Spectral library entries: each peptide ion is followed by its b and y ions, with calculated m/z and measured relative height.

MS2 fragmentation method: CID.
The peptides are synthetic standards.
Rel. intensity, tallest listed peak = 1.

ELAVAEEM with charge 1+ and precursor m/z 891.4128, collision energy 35
mz 279.101 abund 0.01 y2; mz 314.171 abund 0.03 b3; mz 408.144 abund 0.02 y3; mz 413.239 abund 0.07 b4;
mz 479.181 abund 0.12 y4; mz 484.277 abund 0.13 b5; mz 578.249 abund 0.17 y5; mz 613.319 abund 0.43 b6;
mz 649.286 abund 0.12 y6; mz 742.362 abund 1.00 b7

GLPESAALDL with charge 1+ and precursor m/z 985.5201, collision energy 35
mz 397.208 abund 0.02 b4; mz 484.240 abund 0.03 b5; mz 502.287 abund 0.03 y5; mz 555.277 abund 0.13 b6;
mz 589.319 abund 0.05 y6; mz 626.314 abund 0.37 b7; mz 739.398 abund 0.96 b8; mz 815.415 abund 1.00 y8;
mz 854.425 abund 0.73 b9; mz 928.499 abund 0.02 y9

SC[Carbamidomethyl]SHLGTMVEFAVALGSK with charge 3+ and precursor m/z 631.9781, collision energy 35
mz 234.145 abund 0.09 y2; mz 291.166 abund 0.32 y3; mz 323.200 abund 0.01 y7^2; mz 396.734 abund 0.20 y8^2;
mz 404.250 abund 0.52 y4; mz 437.681 abund 0.06 b8^2; mz 461.256 abund 0.09 y9^2; mz 472.161 abund 0.04 b4;
mz 475.287 abund 0.67 y5; mz 487.215 abund 0.41 b9^2; mz 510.790 abund 0.16 y10^2; mz 551.736 abund 1.00 b10^2;
mz 574.356 abund 1.00 y6; mz 576.310 abund 0.04 y11^2; mz 585.245 abund 0.07 b5; mz 625.271 abund 0.12 b11^2;
mz 642.266 abund 0.04 b6; mz 645.393 abund 0.74 y7; mz 655.345 abund 0.01 y13^2; mz 660.789 abund 0.90 b12^2;
mz 710.323 abund 0.67 b13^2; mz 711.887 abund 0.06 y14^2; mz 743.314 abund 0.06 b7; mz 745.842 abund 0.88 b14^2;
mz 792.461 abund 0.97 y8; mz 802.384 abund 0.80 b15^2; mz 823.932 abund 0.07 y16^2; mz 830.895 abund 0.62 b16^2;
mz 874.355 abund 0.49 b8; mz 903.948 abund 0.07 y17^2; mz 921.504 abund 0.49 y9; mz 973.423 abund 0.26 b9;
mz 1020.572 abund 0.09 y10; mz 1102.466 abund 0.20 b10

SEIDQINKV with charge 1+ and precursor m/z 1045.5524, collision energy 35
mz 330.166 abund 0.07 b3; mz 360.224 abund 0.28 y3; mz 445.193 abund 0.20 b4; mz 473.308 abund 0.32 y4;
mz 573.251 abund 0.53 b5; mz 601.367 abund 0.60 y5; mz 686.336 abund 1.00 b6; mz 716.394 abund 0.22 y6;
mz 800.378 abund 0.45 b7; mz 829.478 abund 0.67 y7; mz 928.473 abund 0.38 b8; mz 958.520 abund 0.02 y8

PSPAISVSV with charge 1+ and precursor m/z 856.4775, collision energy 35
mz 282.145 abund 0.16 b3; mz 353.182 abund 0.42 b4; mz 466.266 abund 0.71 b5; mz 504.303 abund 0.08 y5;
mz 553.298 abund 0.31 b6; mz 575.340 abund 0.01 y6; mz 652.366 abund 0.65 b7; mz 672.393 abund 1.00 y7;
mz 739.398 abund 0.71 b8; mz 759.425 abund 0.02 y8